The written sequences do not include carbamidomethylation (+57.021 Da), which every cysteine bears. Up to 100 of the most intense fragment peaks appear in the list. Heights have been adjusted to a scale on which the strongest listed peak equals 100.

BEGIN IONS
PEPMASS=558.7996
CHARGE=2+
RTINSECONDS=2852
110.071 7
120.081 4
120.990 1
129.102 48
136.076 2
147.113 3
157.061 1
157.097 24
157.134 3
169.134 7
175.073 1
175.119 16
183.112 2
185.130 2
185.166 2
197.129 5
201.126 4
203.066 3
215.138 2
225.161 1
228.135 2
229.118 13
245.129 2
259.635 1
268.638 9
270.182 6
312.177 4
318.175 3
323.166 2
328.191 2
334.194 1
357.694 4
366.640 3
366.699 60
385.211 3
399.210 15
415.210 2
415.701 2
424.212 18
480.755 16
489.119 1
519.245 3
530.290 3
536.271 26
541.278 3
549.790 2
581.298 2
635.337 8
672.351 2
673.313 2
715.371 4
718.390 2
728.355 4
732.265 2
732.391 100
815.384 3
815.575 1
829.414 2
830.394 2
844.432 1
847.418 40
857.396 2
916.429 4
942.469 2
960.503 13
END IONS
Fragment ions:
732.391	y6
366.699	y6^2
129.102	a2
847.418	y7
536.271	y4
157.097	b2
424.212	y7^2
175.119	y1
480.755	y8^2
399.210	y3
960.503	y8
229.118	int(ID)
635.337	y5
169.134	int(PV-28)
110.071	imm. H
270.182	b3
197.129	int(PV)
357.694	y6-18^2
715.371	y6-17
312.177	y2
201.126	int(ID-28)
385.211	b4
318.175	y5^2
519.245	y4-17
530.290	y9^2
718.390	b7
830.394	y7-17
829.414	y7-18
549.790	precursor-18^2
415.210	y7-18^2
415.701	y7-17^2
Candidate peptides:
* GVIDPVHSHR | secure, 99%
Theoretical neutral mass: 1115.5836 Da
Mass error: +0.9 ppm
Matched intensity: 86%
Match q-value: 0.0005
Neutral mass: 1115.585 Da
Cleavage: one end was not made by the enzyme

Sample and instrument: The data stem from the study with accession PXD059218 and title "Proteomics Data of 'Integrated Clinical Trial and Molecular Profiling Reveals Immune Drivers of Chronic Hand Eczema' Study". Sample organism: Homo sapiens. Recorded for this sample: material: skin. The digestion used trypsin. Instrument and fragmentation method: Orbitrap Exploris 480, HCD.